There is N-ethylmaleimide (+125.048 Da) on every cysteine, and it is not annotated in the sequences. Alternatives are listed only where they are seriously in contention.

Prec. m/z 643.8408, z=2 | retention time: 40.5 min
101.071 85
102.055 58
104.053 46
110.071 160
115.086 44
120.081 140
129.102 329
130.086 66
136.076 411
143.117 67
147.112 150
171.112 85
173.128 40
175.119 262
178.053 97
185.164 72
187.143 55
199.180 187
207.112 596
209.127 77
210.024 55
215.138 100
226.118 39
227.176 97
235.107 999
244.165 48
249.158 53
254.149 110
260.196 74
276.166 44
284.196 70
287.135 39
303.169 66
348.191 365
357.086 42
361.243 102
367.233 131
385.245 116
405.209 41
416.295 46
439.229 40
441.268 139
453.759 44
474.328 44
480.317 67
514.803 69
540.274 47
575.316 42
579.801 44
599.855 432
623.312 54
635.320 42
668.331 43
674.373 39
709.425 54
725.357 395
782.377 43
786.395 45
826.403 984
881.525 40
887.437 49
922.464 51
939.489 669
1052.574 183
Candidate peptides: {"AYIITGQTYTR": "99%"}
Formula: C58H91N15O18
Calculated mass: 1285.6667 Da
Error: +0.3 ppm
Backbone bonds with an ion: 9 of 10
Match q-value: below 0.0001
Protein: Adenylosuccinate lyase (Adsl, A6HSY1)
Position in protein: 235-245
Taxon: Rattus norvegicus
Precursor neutral mass: 1285.667 Da
Explained peaks:
101.071 85 Imm-Q
102.055 58 none
104.053 46 none
110.071 160 none
115.086 44 none
120.081 140 none
129.102 329 none
130.086 66 none
136.076 411 Imm-Y
143.117 67 none
147.112 150 none
171.112 85 none
173.128 40 none
175.119 262 y1+
178.053 97 none
185.164 72 none
187.143 55 int IT-CO
199.180 187 int II-CO
207.112 596 a2+
209.127 77 none
210.024 55 none
215.138 100 int IT
226.118 39 none
227.176 97 int II
235.107 999 b2+
244.165 48 none
249.158 53 none
254.149 110 none
260.196 74 none
276.166 44 y2+
284.196 70 none
287.135 39 int TGQ
303.169 66 none
348.191 365 b3+
357.086 42 none
361.243 102 none
367.233 131 none
385.245 116 int IITG
405.209 41 none
416.295 46 none
439.229 40 y3+
441.268 139 none
453.759 44 none
474.328 44 none
480.317 67 none
514.803 69 none
540.274 47 y4+
575.316 42 none
579.801 44 none
599.855 432 none
623.312 54 none
635.320 42 p-NH3++
668.331 43 y5+
674.373 39 none
709.425 54 none
725.357 395 y6+
782.377 43 none
786.395 45 none
826.403 984 y7+
881.525 40 none
887.437 49 none
922.464 51 y8-NH3+
939.489 669 y8+
1052.574 183 y9+

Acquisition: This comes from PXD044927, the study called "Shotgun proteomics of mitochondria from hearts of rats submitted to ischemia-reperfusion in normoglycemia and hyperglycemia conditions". Organism of origin: Rattus norvegicus. Recorded for this sample: material: cardiac mitochondria; treatment: ex vivo ischemia-reperfusion; medium: hyperglycemic Krebs-Henseleit buffer. Digestion protease: trypsin. The peptides were measured on Q Exactive HF.